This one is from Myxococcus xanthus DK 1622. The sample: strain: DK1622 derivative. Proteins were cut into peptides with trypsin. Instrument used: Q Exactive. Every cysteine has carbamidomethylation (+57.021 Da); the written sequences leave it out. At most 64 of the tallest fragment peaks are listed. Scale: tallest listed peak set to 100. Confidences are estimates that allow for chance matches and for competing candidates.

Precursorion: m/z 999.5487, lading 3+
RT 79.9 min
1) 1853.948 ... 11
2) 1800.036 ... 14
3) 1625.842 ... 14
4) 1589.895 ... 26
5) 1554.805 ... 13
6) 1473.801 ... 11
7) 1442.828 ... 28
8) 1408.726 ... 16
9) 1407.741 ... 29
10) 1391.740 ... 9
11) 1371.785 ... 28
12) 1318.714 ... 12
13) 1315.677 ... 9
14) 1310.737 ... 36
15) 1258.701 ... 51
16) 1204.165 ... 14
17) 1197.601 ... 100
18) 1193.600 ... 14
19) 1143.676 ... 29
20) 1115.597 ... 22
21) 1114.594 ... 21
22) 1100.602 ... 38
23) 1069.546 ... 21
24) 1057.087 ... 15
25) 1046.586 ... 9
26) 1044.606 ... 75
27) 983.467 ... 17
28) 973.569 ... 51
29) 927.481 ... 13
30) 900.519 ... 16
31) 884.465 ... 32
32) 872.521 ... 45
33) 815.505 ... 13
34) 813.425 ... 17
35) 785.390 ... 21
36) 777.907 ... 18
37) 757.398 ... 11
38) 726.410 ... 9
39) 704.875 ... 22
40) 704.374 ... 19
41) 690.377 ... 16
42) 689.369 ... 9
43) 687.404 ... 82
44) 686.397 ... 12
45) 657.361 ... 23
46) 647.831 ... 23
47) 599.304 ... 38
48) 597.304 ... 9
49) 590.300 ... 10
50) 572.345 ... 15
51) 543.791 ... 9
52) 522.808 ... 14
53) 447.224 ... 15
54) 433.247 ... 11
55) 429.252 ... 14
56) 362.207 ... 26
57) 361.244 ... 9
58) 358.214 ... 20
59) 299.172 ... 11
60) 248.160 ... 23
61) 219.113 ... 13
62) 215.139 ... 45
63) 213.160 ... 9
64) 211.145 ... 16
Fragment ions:
248.160 y2 +TK
361.244 y3 +L
687.404 y6 +PTQ
815.505 y7 +K
872.521 y8 +G
973.569 y9 +T
1044.606 y10 +A
522.808 y10^2
1143.676 y11 +V
572.345 y11^2
1258.701 y12 +D
1371.785 y13 +L
686.397 y13^2
1442.828 y14 +A
1589.895 y15 +F
1800.036 y17 +PI
900.519 y17^2
1057.087 y20^2 +GQQ
1391.740 y27^2
215.139 b2 +TL
362.207 b3 +F
433.247 b4 +A
785.390 b8
884.465 b9 +V
1069.546 b11 +GQ
1197.601 b12 +Q
599.304 b12^2
647.831 b13^2 +P
1407.741 b14 +I
704.374 b14^2
1554.805 b15 +F
777.907 b15^2
1625.842 b16 +A
813.425 b16^2
1853.948 b18 +LD
927.481 b18^2
590.300 b12-18^2
757.398 a8
211.145 PI internal
219.113 FA internal
358.214 PIF internal
429.252 PIFA internal
447.224 FALD internal
657.361 PIFALD internal
704.875 b14^2 isotope
Matches:
- TLFASAGHVGQQPIFALDVATGKPTQLTK (confidence 0.99)
Theoretical neutral mass: 2995.6131 Da | Mass error: +3.7 ppm | Matched intensity: 80% | Neutral mass: 2995.624 Da | Residues whose order the peaks leave open: T1-L2, S5-H8, G10-Q11, P24-Q26, T28-K29